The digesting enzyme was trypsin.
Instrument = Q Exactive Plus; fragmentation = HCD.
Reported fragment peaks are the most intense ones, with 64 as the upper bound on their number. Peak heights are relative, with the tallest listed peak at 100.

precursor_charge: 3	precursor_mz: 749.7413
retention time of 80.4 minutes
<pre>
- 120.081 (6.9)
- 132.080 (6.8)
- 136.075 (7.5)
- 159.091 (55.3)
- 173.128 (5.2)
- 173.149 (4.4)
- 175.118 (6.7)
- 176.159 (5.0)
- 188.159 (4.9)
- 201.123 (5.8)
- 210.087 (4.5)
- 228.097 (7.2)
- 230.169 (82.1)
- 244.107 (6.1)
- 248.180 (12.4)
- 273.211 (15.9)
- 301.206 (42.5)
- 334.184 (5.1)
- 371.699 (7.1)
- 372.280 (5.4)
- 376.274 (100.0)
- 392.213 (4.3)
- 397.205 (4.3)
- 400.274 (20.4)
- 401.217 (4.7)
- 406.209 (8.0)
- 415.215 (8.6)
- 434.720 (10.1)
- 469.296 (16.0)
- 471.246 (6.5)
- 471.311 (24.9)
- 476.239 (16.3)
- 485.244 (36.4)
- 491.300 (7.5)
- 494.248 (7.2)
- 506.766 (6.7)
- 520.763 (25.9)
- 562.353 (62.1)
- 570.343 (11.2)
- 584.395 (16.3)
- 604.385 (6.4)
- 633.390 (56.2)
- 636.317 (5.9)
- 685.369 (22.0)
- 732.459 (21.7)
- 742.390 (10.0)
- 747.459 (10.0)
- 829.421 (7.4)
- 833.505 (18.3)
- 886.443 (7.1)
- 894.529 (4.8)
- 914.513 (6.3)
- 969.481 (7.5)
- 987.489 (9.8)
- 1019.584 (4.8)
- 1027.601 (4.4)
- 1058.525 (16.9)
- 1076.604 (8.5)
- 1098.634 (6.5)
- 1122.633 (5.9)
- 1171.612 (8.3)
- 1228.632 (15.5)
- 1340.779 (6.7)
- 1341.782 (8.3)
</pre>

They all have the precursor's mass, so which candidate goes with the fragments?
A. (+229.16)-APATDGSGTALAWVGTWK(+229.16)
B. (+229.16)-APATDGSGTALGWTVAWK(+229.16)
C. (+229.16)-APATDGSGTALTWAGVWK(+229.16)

B, that is, (+229.16)-APATDGSGTALGWTVAWK(+229.16).

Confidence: secure
Fragment annotation: {"imm W": 159.091, "TV-CO internal": 173.128, "TV internal": 201.123, "whole tag": 230.169, "GW internal": 244.107, "a1": 273.211, "b1": 301.206, "y1": 376.274, "b3": 469.296, "y2": 562.353, "b4": 570.343, "y3": 633.390, "b5": 685.369, "y4": 732.459, "b6": 742.390, "b7": 829.421, "y5": 833.505, "b8": 886.443, "b9-H2O": 969.481, "b9": 987.489, "y6": 1019.584, "b10": 1058.525, "y7": 1076.604, "b11": 1171.612, "b12": 1228.632}